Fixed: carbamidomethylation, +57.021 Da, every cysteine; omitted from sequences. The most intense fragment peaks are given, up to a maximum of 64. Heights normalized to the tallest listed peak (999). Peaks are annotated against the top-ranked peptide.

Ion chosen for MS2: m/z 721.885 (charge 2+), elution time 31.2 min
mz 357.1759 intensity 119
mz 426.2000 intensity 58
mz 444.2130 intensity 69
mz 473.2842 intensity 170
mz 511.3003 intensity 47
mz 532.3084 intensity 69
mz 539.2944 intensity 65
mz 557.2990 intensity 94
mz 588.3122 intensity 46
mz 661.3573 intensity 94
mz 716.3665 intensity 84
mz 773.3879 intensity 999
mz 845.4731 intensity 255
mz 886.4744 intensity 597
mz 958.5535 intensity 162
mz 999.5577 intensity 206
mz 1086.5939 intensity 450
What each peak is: {"y4": 473.2842, "y5 +D": 588.3122, "y6 +Q": 716.3665, "y7 +G": 773.3879, "y8 +I": 886.4744, "y9 +L": 999.5577, "y10 +S": 1086.5939, "b4": 357.1759, "b5 +S": 444.2130, "b6 +L": 557.2990, "b5-H2O": 426.2000}
Rank 1: LGGESLIGQDGIQR (prob. 99%)
PTMs: none
Chemical formula: C60H103N19O22
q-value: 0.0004
Probable co-eluting peptide: LNEQLAIESQGLK, charge 2, m/z 721.90; its peaks: y5 532.3084, y6 661.3573, y8 845.4731, y9 958.5535

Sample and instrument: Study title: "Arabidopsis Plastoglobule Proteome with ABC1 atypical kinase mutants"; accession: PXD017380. The sample was prepared from Arabidopsis thaliana. Conditions of this sample: strain: Col-0; time: 2.5 weeks growth; medium: soil, 16 hour photoperiod. The proteins were cleaved with trypsin. What were the spectra measured on? Q Exactive.